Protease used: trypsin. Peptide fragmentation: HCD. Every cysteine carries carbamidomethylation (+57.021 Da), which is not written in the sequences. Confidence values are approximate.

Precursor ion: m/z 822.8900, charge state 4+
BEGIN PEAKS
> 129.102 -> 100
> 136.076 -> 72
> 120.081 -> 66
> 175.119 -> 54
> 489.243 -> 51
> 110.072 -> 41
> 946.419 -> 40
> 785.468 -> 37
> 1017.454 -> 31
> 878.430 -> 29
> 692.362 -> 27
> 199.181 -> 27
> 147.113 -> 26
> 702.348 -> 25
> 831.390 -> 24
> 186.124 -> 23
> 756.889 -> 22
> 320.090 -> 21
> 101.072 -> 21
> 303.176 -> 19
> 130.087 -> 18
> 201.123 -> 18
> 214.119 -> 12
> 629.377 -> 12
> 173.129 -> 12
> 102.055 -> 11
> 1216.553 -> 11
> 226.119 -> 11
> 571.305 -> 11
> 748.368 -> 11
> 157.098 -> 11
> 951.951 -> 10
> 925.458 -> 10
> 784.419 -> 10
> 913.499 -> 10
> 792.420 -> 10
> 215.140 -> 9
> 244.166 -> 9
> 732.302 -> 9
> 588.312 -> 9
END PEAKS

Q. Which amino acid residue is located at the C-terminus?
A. R (arginine).

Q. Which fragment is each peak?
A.
175.12 → y1
303.18 → y3
489.24 → y5
588.31 → y6
702.35 → y7
831.39 → y8
946.42 → y9
1017.45 → y10
1216.55 → y12
913.50 → b8
571.31 → b10++
692.36 → b12++
756.89 → b13++
792.42 → b14++
878.43 → b16++
951.95 → b17++
226.12 → b2-NH3
748.37 → b13-NH3++
129.10 → int(VG-CO)
157.10 → int(VG)
186.12 → int(NV-CO)
214.12 → int(NV)
320.09 → int(GDM(+15.99))
101.07 → imm Q
102.06 → imm E
110.07 → imm H
120.08 → imm F

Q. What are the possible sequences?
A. KNFSVSHLLDLEEAGDM(+15.99)VAAQADENVGEAGR (0.99)

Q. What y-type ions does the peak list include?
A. y1, y3, y5, y6, y7, y8, y9, y10 and y12.